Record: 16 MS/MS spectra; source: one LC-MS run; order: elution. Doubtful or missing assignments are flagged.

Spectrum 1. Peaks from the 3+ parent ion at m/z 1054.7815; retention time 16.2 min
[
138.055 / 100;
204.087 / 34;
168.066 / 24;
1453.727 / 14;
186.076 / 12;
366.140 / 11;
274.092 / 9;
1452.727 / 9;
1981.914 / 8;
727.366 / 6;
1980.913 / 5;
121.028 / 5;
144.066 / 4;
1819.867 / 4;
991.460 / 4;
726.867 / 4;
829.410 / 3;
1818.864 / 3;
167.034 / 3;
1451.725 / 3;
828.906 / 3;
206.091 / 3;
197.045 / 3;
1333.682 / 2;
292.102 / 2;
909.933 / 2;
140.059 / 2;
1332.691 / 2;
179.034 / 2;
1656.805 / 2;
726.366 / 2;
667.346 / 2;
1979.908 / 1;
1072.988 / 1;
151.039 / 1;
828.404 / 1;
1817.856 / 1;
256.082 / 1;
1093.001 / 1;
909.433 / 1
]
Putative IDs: not identified
Measured neutral mass: 3161.323 Da

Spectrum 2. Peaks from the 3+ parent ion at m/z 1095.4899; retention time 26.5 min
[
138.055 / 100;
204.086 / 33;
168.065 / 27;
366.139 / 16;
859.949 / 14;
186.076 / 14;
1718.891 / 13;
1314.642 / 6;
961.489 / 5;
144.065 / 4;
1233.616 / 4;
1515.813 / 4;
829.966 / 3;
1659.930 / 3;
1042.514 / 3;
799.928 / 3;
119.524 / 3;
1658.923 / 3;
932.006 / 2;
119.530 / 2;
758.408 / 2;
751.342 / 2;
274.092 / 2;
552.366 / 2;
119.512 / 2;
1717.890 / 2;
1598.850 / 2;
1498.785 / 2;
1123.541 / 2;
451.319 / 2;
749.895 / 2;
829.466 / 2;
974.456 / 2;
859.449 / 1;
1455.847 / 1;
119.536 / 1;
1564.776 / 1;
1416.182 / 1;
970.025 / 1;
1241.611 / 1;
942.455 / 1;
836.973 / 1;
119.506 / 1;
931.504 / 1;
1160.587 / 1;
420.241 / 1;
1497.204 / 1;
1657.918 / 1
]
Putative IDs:
- (tmtpro)-DSEDNVTK(tmtpro) with an N-glycan of about 1769 Da, composition not settled [fairly high, 90%]
Measured neutral mass: 3283.448 Da
Explained peaks: 138.055 [HexNAc fragment], 144.065 [HexNAc fragment], 168.065 [HexNAc-2H2O], 186.076 [HexNAc-H2O], 204.086 [HexNAc], 366.139 [HexHexNAc], 420.241 [b1], 451.319 [y1], 552.366 [y2], 751.342 [b4], 758.408 [Y0²⁺], 859.949 [Y1²⁺], 961.489 [Y2²⁺], 1042.514 [Y3²⁺], 1123.541 [Y4²⁺], 1515.813 [Y0], 1718.891 [Y1]

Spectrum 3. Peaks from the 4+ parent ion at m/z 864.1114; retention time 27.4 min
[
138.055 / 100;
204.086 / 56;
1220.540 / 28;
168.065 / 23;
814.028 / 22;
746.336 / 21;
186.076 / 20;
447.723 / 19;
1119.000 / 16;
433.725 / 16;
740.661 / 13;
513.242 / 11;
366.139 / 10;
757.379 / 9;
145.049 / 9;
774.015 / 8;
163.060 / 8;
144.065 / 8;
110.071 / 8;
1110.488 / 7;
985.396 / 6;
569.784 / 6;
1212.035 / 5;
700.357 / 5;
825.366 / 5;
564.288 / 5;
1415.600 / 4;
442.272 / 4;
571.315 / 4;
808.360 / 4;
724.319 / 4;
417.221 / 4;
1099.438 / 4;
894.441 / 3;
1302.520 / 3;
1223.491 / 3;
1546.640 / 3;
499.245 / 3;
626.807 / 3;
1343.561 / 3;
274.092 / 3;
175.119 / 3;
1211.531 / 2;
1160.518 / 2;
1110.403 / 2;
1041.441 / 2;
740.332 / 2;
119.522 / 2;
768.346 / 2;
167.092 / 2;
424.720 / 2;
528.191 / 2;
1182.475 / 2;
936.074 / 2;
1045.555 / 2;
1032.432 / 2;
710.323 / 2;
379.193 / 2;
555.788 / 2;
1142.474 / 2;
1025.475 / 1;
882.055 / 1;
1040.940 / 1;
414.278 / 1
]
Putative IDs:
- (tmtpro)-HEEGHMLN(HexNAc2Hex5)C(cam)TC(cam)FGQGR [fairly high, 90%]
PTMs: a TMTpro tag on the N-terminus, an N-glycan of composition HexNAc2Hex5 on N8, carbamidomethylation on C9 and carbamidomethylation on C11
Matched intensity: 77%
Measured neutral mass: 3452.416 Da
Explained peaks: 110.071 [immonium H], 138.055 [HexNAc fragment], 144.065 [HexNAc fragment], 168.065 [HexNAc-2H2O], 175.119 [y1], 186.076 [HexNAc-H2O], 204.086 [HexNAc], 366.139 [HexHexNAc], 379.193 [b4²⁺], 414.278 [a1], 417.221 [y4], 442.272 [b1], 447.723 [b5²⁺], 513.242 [b6²⁺], 528.191 [Hex2HexNAc], 564.288 [y5], 569.784 [b7²⁺], 571.315 [b2], 626.807 [b8²⁺], 700.357 [b3], 724.319 [y6], 746.336 [Y0³⁺], 757.379 [b4], 814.028 [Y1³⁺], 825.366 [y7], 894.441 [b5], 985.396 [y8], 1025.475 [b6], 1099.438 [y9], 1119.000 [Y0²⁺], 1220.540 [Y1²⁺], 1343.561 [y11]

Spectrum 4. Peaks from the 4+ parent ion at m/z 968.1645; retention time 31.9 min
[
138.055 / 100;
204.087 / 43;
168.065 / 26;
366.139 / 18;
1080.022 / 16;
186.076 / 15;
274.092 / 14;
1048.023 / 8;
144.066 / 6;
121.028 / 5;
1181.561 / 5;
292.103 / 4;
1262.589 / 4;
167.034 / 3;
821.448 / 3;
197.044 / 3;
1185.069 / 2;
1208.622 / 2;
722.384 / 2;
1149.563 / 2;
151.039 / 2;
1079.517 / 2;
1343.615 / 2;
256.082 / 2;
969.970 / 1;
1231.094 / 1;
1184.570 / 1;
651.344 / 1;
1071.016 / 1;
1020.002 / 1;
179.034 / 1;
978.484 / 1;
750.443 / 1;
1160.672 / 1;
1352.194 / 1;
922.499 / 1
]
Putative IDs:
- (tmtpro)-SC(cam)VAVTSAQPQN(HexNAc4Hex5NeuAc1)M(ox)SR [fairly high, 90%]
PTMs: a TMTpro tag on the N-terminus, carbamidomethylation on C2, an N-glycan of composition HexNAc4Hex5NeuAc1 on N12 and oxidation on M13
Matched intensity: 87%
Measured neutral mass: 3868.629 Da
Explained peaks: 138.055 [HexNAc fragment], 144.066 [HexNAc fragment], 168.065 [HexNAc-2H2O], 186.076 [HexNAc-H2O], 204.087 [HexNAc], 274.092 [NeuAc-H2O], 292.103 [NeuAc], 366.139 [HexHexNAc], 651.344 [b3], 722.384 [b4], 821.448 [b5], 922.499 [b6], 978.484 [Y0²⁺], 1080.022 [Y1²⁺], 1181.561 [Y2²⁺], 1208.622 [b9], 1262.589 [Y3²⁺], 1343.615 [Y4²⁺]

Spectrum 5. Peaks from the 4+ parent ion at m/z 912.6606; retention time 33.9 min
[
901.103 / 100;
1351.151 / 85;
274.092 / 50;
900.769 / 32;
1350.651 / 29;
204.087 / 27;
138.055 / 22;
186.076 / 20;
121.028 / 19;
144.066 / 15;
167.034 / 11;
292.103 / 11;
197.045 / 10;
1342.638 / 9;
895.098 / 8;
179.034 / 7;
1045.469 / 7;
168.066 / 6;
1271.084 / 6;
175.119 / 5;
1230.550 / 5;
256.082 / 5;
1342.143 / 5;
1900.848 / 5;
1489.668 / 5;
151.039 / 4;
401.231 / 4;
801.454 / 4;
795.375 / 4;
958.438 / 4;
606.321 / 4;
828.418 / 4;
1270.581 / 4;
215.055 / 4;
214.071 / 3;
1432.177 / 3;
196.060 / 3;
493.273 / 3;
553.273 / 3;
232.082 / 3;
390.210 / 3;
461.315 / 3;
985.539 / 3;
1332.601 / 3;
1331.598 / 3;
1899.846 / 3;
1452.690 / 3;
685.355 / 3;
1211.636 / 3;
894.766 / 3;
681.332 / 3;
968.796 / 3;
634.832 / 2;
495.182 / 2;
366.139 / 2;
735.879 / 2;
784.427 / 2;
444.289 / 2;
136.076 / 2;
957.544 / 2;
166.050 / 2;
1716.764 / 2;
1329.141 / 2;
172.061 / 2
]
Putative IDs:
- (tmtpro)-RPGGEPSPEGTTGQSYNQYSQR plus O-linked sugar of composition HexNAc1Hex1NeuAc2 (+947.323 Da), site not determined [fairly high, 90%]
Measured neutral mass: 3646.613 Da
Explained peaks: 136.076 [immonium Y], 138.055 [HexNAc fragment], 144.066 [HexNAc fragment], 168.066 [HexNAc-2H2O], 175.119 [y1], 186.076 [HexNAc-H2O], 204.087 [HexNAc], 274.092 [NeuAc-H2O], 292.103 [NeuAc], 366.139 [HexHexNAc], 390.210 [y3], 401.231 [b5²⁺], 461.315 [b1], 493.273 [b7²⁺], 553.273 [y4], 606.321 [b9²⁺], 634.832 [b10²⁺], 681.332 [y5], 685.355 [b11²⁺], 735.879 [b12²⁺], 784.427 [b5-NH3], 795.375 [y6], 801.454 [b5], 828.418 [b14²⁺], 900.769 [Y0³⁺], 901.103 [Y0³⁺ M+1], 957.544 [a7], 958.438 [y7], 985.539 [b7], 1045.469 [y8], 1211.636 [b9], 1230.550 [y10], 1331.598 [y11], 1332.601 [y11 M+1], 1350.651 [Y0²⁺], 1351.151 [Y0²⁺ M+1], 1489.668 [y13], 1899.846 [y17], 1900.848 [y17 M+1]

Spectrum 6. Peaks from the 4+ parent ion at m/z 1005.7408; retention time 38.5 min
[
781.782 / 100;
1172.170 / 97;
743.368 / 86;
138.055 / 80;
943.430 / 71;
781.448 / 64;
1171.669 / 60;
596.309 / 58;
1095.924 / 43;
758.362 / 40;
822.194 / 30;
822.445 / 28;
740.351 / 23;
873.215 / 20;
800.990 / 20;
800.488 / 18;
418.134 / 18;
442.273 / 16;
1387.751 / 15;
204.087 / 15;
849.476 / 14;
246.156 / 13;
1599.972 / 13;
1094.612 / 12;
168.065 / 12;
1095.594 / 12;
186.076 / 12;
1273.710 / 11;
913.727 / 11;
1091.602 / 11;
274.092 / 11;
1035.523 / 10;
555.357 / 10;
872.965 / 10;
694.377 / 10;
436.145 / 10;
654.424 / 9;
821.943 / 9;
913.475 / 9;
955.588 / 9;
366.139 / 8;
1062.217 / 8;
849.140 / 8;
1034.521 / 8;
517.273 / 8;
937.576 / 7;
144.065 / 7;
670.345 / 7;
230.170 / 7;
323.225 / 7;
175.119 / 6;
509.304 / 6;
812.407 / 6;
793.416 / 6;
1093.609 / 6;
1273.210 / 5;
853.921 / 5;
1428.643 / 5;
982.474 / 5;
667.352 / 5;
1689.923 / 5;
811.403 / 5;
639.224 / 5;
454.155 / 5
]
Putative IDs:
- (tmtpro)-HLVTTVPK(tmtpro)DPEAAEAR, carrying O-linked sugar of composition HexNAc3Hex3NeuAc2 (+1677.587 Da) at an undetermined site [fairly high, 90%]
Measured neutral mass: 4018.934 Da
Explained peaks: 138.055 [HexNAc fragment], 144.065 [HexNAc fragment], 168.065 [HexNAc-2H2O], 175.119 [y1], 186.076 [HexNAc-H2O], 204.087 [HexNAc], 246.156 [y2], 274.092 [NeuAc-H2O], 366.139 [HexHexNAc], 442.273 [b1], 517.273 [y5], 555.357 [b2], 654.424 [b3], 694.377 [y10²⁺], 743.368 [y7], 781.448 [Y0³⁺], 781.782 [Y0³⁺ M+1], 800.488 [b9²⁺], 800.990 [b9²⁺ M+1], 849.140 [Y1³⁺], 849.476 [Y1³⁺ M+1], 937.576 [b6-H2O], 955.588 [b6], 1171.669 [Y0²⁺], 1172.170 [Y0²⁺ M+1], 1273.210 [Y1²⁺], 1273.710 [Y1²⁺ M+1], 1387.751 [y10], 1599.972 [b9]

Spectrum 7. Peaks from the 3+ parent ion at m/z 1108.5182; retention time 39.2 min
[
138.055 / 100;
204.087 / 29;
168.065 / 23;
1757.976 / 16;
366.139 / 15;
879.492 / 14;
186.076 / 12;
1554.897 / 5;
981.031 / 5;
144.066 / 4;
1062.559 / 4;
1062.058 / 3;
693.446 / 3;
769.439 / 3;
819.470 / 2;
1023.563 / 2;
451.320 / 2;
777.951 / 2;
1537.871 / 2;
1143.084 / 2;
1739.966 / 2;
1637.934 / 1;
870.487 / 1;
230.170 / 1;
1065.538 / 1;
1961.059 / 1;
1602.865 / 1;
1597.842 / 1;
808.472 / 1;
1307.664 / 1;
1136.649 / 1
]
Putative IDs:
- (tmtpro)-NISQDLEK(tmtpro) carrying about 1769 Da of N-glycan of unsettled composition [fairly high, 90%]
Measured neutral mass: 3322.533 Da
Explained peaks: 138.055 [HexNAc fragment], 144.066 [HexNAc fragment], 168.065 [HexNAc-2H2O], 186.076 [HexNAc-H2O], 204.087 [HexNAc], 366.139 [HexHexNAc], 451.320 [y1], 693.446 [y3], 777.951 [Y0²⁺], 808.472 [y4], 879.492 [Y1²⁺], 981.031 [Y2²⁺], 1023.563 [y6], 1062.058 [Y3²⁺], 1062.559 [Y3²⁺ M+1], 1136.649 [y7], 1143.084 [Y4²⁺], 1554.897 [Y0], 1757.976 [Y1], 1961.059 [Y2]

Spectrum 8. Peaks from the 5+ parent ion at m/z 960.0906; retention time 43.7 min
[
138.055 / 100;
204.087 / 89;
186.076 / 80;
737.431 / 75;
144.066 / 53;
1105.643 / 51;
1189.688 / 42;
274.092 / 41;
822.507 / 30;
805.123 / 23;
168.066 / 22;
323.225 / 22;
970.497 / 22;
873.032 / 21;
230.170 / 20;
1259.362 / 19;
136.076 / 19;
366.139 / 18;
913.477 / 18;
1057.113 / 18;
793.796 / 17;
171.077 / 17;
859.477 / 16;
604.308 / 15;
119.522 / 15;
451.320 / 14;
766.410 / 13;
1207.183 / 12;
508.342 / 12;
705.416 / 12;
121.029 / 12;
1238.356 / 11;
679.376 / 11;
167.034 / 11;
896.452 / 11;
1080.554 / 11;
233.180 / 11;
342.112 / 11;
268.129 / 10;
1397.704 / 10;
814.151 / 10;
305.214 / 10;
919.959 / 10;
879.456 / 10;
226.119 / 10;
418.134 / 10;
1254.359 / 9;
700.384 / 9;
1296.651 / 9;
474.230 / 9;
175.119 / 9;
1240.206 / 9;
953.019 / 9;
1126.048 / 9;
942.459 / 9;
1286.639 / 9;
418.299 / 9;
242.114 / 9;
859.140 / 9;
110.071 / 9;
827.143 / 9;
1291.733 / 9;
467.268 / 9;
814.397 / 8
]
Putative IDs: unassigned
Measured neutral mass: 4795.417 Da

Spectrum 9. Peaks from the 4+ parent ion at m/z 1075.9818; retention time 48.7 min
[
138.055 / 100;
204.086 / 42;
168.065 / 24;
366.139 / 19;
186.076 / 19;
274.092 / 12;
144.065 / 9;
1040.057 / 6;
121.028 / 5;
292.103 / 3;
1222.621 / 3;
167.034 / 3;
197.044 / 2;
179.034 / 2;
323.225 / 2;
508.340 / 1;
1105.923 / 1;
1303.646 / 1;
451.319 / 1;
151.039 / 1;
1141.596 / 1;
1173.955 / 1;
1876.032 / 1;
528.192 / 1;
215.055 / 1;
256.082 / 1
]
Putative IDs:
- (tmtpro)-LDNYSTQELGK(tmtpro) plus an N-glycan near 2425 Da; its composition is open [fairly high, 90%]
Measured neutral mass: 4299.898 Da
Explained peaks: 138.055 [HexNAc fragment], 144.065 [HexNAc fragment], 168.065 [HexNAc-2H2O], 186.076 [HexNAc-H2O], 204.086 [HexNAc], 274.092 [NeuAc-H2O], 292.103 [NeuAc], 366.139 [HexHexNAc], 451.319 [y1], 508.340 [y2], 528.192 [Hex2HexNAc], 1040.057 [Y1²⁺], 1141.596 [Y2²⁺], 1222.621 [Y3²⁺], 1303.646 [Y4²⁺], 1876.032 [Y0]

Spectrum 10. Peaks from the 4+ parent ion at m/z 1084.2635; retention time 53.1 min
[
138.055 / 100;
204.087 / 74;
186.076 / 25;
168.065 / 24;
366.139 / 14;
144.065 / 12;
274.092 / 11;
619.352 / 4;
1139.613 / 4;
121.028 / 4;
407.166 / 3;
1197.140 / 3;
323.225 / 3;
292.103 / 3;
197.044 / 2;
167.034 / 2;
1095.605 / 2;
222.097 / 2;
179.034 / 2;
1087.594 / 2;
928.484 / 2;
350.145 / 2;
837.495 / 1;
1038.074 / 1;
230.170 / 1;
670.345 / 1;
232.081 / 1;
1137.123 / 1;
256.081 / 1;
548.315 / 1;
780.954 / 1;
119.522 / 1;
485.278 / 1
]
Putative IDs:
- (tmtpro)-GWAPPDK(tmtpro)SIINATDP with an N-glycan of about 2143 Da, composition not settled, taking the precursor as the M+1 isotope peak [fairly high, 90%]
Measured neutral mass: 4333.025 Da
Explained peaks: 138.055 [HexNAc fragment], 144.065 [HexNAc fragment], 168.065 [HexNAc-2H2O], 186.076 [HexNAc-H2O], 204.087 [HexNAc], 366.139 [HexHexNAc], 548.315 [b2], 619.352 [b3], 780.954 [b9²⁺], 837.495 [b10²⁺], 928.484 [b6], 1038.074 [b14²⁺], 1095.605 [Y0²⁺], 1197.140 [Y1²⁺]

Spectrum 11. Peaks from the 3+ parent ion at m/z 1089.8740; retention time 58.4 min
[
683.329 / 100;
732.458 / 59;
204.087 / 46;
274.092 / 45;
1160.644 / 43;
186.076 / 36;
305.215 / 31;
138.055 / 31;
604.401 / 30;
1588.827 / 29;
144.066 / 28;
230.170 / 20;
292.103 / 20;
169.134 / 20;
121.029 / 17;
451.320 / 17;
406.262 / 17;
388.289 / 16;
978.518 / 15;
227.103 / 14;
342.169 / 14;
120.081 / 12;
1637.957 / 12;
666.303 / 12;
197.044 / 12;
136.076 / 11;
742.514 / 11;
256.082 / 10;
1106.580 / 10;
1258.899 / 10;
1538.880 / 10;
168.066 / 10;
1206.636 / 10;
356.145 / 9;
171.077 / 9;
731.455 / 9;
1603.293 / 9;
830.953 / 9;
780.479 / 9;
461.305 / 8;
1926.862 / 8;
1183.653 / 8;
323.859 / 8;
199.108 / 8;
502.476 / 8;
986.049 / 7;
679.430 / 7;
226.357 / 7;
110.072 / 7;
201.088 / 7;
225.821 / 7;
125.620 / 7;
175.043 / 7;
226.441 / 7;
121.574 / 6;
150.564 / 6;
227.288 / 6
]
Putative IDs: unassigned
Measured neutral mass: 3266.600 Da

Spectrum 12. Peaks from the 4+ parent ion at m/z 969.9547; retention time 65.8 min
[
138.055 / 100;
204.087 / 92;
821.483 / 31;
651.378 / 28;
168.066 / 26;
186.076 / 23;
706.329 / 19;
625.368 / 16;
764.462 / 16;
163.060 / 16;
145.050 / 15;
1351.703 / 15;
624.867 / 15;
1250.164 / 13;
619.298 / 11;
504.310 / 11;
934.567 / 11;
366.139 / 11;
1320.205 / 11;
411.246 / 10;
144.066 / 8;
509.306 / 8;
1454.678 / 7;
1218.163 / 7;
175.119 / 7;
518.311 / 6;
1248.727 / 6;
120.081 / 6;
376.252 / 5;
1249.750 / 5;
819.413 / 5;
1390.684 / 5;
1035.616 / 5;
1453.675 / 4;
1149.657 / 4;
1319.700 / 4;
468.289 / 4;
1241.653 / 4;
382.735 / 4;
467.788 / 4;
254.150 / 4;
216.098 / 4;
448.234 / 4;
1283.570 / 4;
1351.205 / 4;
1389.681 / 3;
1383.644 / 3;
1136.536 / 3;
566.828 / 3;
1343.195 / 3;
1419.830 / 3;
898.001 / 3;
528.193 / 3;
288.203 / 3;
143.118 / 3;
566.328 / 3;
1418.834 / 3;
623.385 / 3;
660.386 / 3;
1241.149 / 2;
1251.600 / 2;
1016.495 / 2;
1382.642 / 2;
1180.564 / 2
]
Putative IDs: no reliable match
Measured neutral mass: 3875.790 Da

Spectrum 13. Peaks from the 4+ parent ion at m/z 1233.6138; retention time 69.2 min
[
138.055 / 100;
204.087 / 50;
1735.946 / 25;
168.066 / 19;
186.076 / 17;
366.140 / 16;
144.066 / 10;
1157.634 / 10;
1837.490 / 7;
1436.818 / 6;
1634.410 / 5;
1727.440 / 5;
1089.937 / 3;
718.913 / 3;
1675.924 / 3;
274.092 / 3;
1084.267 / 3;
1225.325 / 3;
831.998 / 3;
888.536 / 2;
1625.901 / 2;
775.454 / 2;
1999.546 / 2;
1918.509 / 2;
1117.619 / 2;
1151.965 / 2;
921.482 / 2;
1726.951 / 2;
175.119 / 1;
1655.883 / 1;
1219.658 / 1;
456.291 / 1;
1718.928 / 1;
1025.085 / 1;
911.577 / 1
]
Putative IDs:
- (tmtpro)-LSLHRPALEDLLLGSEAN(HexNAc5Hex4)LTC(cam)TLTGLR [fairly high, 90%]
PTMs: a TMTpro tag on the N-terminus, an N-glycan of composition HexNAc5Hex4 on N18 and carbamidomethylation on C21
Matched intensity: 93%
Measured neutral mass: 4930.426 Da
Explained peaks: 138.055 [HexNAc fragment], 144.066 [HexNAc fragment], 168.066 [HexNAc-2H2O], 175.119 [y1], 186.076 [HexNAc-H2O], 204.087 [HexNAc], 366.140 [HexHexNAc], 456.291 [b5²⁺], 718.913 [b10²⁺], 775.454 [b11²⁺], 831.998 [b12²⁺], 888.536 [b13²⁺], 911.577 [b5], 921.482 [y8], 1025.085 [b16²⁺], 1089.937 [Y0³⁺], 1117.619 [b18²⁺], 1157.634 [Y1³⁺], 1225.325 [Y2³⁺], 1436.818 [b10], 1634.410 [Y0²⁺], 1735.946 [Y1²⁺], 1837.490 [Y2²⁺], 1918.509 [Y3²⁺], 1999.546 [Y4²⁺]

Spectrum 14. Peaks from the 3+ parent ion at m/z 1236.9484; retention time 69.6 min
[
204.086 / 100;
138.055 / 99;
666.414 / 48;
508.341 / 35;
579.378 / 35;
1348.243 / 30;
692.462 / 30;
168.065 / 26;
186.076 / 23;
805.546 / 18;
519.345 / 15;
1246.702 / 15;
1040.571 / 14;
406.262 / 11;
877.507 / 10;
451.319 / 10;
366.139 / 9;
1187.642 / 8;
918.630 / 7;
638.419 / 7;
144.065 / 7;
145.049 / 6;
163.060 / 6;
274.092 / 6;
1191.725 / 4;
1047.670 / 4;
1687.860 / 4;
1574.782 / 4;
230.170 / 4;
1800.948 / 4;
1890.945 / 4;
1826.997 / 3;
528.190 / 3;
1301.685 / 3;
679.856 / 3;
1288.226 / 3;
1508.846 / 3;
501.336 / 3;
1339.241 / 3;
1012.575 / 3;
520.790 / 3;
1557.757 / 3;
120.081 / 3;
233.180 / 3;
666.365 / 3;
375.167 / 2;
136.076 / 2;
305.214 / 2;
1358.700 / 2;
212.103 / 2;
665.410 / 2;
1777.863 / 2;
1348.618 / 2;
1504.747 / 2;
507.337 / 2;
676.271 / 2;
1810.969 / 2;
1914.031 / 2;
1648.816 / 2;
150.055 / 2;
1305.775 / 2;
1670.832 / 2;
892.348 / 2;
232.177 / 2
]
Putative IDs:
- (tmtpro)-TLFPNYFN(HexNAc2Hex5)GSEIIIAGK(tmtpro) [fairly high, 90%]
PTMs: a TMTpro tag on the N-terminus, an N-glycan of composition HexNAc2Hex5 on N8 and a TMTpro tag on K17
Matched intensity: 90%
Measured neutral mass: 3707.823 Da
Explained peaks: 120.081 [immonium F], 136.076 [immonium Y], 138.055 [HexNAc fragment], 144.065 [HexNAc fragment], 168.065 [HexNAc-2H2O], 186.076 [HexNAc-H2O], 204.086 [HexNAc], 212.103 [int(PN)], 305.214 [tag ion], 366.139 [HexHexNAc], 375.167 [int(PNY)], 406.262 [b1], 451.319 [y1], 501.336 [b2-H2O], 508.341 [y2], 519.345 [b2], 528.190 [Hex2HexNAc], 579.378 [y3], 638.419 [a3], 666.414 [b3], 692.462 [y4], 805.546 [y5], 877.507 [b5], 918.630 [y6], 1012.575 [a6], 1040.571 [b6], 1047.670 [y7], 1187.642 [b7], 1191.725 [y9], 1246.702 [Y0²⁺], 1301.685 [b8], 1305.775 [y10], 1348.243 [Y1²⁺], 1358.700 [b9], 1557.757 [b11-NH3], 1574.782 [b11], 1670.832 [b12-NH3], 1687.860 [b12], 1800.948 [b13], 1826.997 [y14], 1914.031 [b14]

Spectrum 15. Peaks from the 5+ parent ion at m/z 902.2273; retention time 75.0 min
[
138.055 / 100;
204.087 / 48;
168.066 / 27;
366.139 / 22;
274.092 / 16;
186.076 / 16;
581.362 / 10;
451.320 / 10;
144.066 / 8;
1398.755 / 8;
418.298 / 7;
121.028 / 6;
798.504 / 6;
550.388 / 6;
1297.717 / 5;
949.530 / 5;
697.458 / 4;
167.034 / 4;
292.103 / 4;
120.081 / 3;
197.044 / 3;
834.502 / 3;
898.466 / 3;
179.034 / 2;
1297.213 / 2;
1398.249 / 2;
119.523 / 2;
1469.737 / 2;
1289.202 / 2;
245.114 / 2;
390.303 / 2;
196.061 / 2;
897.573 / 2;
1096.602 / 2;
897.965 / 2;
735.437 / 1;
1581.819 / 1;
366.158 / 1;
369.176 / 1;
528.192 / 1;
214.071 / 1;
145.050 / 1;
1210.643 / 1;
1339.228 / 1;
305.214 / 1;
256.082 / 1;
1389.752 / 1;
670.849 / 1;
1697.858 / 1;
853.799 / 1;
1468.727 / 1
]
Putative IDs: no peptide assigned
Measured neutral mass: 4506.100 Da

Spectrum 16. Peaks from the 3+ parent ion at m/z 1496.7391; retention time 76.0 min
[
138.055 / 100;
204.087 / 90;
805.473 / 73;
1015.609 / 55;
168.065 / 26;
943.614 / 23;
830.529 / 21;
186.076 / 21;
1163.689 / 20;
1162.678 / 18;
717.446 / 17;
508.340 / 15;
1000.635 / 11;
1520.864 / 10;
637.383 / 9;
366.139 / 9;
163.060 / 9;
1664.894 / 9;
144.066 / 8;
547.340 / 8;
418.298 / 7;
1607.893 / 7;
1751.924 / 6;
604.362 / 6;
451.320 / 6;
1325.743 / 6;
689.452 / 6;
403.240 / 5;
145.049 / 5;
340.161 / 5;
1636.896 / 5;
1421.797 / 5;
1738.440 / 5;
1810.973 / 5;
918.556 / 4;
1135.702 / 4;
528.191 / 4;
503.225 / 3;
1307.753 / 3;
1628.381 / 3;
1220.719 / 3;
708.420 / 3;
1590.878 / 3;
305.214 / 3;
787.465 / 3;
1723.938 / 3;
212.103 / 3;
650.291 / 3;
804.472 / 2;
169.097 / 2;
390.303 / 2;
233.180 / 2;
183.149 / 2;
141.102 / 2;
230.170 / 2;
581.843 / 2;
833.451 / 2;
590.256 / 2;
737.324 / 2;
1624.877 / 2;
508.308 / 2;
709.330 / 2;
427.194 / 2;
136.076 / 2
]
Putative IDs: unknown
Measured neutral mass: 4487.195 Da

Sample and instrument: Taxonomy: Homo sapiens. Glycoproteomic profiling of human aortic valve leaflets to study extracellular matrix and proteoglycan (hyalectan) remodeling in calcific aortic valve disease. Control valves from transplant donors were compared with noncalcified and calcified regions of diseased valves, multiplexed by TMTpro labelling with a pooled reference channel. Recorded for this sample: material: aortic valve leaflet; extract: guanidine HCl extract, glycopeptide enriched (HILIC-Z); multiplexed groups: control valve, noncalcified and calcified regions of diseased valve, pooled reference. Protease: trypsin. Spectra from Orbitrap Ascend, fragmentation method HCD.